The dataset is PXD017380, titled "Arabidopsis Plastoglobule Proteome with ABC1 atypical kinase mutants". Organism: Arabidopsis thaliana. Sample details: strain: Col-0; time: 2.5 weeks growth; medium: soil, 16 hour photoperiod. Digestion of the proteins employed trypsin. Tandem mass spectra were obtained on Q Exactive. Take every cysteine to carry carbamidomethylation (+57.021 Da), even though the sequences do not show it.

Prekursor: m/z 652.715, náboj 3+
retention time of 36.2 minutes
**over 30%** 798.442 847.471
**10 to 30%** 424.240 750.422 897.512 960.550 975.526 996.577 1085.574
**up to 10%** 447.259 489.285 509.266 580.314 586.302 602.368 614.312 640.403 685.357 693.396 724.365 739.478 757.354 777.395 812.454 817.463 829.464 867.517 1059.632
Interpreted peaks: 424.240 is y8^2+ | 580.314 is y5 | 685.357 is b6 | 693.396 is y6 | 750.422 is y7 | 798.442 is b7 | 829.464 is y8-H2O | 847.471 is y8 | 897.512 is b8 | 960.550 is y9 | 996.577 is b9 | 1059.632 is y10
Peptide matches:
  LAKEENLVVLPGIAFSQK (confidence 99%)
Modifications: none; Molecular formula: C90H150N22O26; Calculated mass: 1955.1092 Da; Explained intensity: 71%; Backbone bonds with an ion: 8 of 17; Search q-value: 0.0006; Precursor neutral mass: 1955.123 Da; Order taken from the database: L1-N6, A14-K18